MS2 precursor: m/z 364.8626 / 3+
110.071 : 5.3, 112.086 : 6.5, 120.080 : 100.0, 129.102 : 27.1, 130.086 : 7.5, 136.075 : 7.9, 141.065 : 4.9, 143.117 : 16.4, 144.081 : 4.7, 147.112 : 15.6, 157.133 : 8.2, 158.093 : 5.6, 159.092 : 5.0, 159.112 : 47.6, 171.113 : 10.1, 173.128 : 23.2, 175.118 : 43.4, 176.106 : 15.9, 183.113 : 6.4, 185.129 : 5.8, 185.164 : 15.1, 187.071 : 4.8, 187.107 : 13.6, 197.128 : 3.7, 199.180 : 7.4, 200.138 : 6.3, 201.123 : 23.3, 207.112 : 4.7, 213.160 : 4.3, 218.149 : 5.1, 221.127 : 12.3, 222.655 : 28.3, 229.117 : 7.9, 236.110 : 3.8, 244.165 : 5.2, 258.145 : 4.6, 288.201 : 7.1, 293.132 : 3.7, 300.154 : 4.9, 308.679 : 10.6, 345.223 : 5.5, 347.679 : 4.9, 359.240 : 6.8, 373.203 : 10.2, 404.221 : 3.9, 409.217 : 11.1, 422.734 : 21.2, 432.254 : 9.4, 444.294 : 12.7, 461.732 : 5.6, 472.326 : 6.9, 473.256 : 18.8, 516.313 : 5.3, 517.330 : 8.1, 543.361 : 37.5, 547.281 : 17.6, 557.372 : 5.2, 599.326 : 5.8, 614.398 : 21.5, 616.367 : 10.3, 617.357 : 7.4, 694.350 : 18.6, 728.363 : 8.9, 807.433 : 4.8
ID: VADLFDKER
Posterior probability: 0.99
Mods: none
Molecular formula: C48H77N13O16
Theoretical neutral mass: 1091.5611 Da
Precursor mass error: +4.4 ppm
Share of listed intensity explained: 32%
Backbone bonds with an ion: 6 of 8
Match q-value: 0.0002
Precursor neutral mass: 1091.566 Da
Fragment matches: {"112.09": "Imm-R-NH3", "120.08": "Imm-F", "143.12": "a2", "158.09": "y1-NH3", "171.11": "b2", "175.12": "y1", "258.15": "a3", "300.15": "int. ADL", "347.68": "y5++", "404.22": "y6++", "432.25": "y3", "461.73": "y7++", "547.28": "y4", "694.35": "y5", "807.43": "y6"}

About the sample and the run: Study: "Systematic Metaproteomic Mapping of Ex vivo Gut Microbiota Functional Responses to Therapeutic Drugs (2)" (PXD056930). Recorded for this sample: organism: human gut metagenome; material: feces (ex vivo cultured gut microbiota). Peptides were generated by digestion with trypsin. Instrument and fragmentation method: Orbitrap Exploris 480, HCD.